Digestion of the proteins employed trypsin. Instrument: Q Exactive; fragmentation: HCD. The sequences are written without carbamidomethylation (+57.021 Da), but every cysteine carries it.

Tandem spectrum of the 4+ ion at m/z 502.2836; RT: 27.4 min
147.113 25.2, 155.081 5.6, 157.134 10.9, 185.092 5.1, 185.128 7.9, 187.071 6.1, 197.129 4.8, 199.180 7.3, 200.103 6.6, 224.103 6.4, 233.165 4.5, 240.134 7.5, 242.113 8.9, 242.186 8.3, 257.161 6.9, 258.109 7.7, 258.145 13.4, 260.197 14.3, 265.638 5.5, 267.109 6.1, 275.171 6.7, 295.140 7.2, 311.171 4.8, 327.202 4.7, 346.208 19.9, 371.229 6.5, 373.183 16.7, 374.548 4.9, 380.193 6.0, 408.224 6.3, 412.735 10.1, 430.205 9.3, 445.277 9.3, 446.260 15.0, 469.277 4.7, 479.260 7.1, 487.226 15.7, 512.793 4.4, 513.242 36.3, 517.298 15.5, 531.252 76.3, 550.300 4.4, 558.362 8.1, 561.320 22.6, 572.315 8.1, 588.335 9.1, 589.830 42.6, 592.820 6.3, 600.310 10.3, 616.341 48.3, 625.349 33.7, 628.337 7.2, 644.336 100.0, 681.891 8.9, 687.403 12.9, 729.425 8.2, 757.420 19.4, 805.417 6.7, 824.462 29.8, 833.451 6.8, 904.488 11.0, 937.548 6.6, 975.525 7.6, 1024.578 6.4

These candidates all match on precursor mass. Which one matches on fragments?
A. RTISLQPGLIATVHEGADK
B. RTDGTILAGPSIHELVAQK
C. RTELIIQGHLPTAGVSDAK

Candidate B: RTDGTILAGPSIHELVAQK. Matches among the b and y ions: 2 for A, 22 for B and 1 for C.

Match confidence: 0.99
Labelled peaks:
m/z 147.11: y1
m/z 155.08: int GP
m/z 157.13: int LA-CO
m/z 185.09: int PS
m/z 185.13: int LA
m/z 200.10: int AQ
m/z 224.10: int GPS-H2O
m/z 242.11: int GPS
m/z 257.16: y2-H2O
m/z 258.15: y2-NH3
m/z 267.11: int HE
m/z 275.17: y2
m/z 346.21: y3
m/z 373.18: b3
m/z 374.55: y10^3
m/z 380.19: int IHE
m/z 412.74: y7^2
m/z 430.21: b4
m/z 445.28: y4
m/z 469.28: y8^2
m/z 479.26: int HELV
m/z 512.79: y9^2
m/z 513.24: b5-H2O
m/z 531.25: b5
m/z 558.36: y5
m/z 561.32: y10^2
m/z 589.83: y11^2
m/z 616.34: y12-H2O^2
m/z 625.35: y12^2
m/z 644.34: b6
m/z 681.89: y13^2
m/z 687.40: y6
m/z 729.43: y14-H2O^2
m/z 757.42: b7
m/z 824.46: y7
m/z 937.55: y8
m/z 1024.58: y9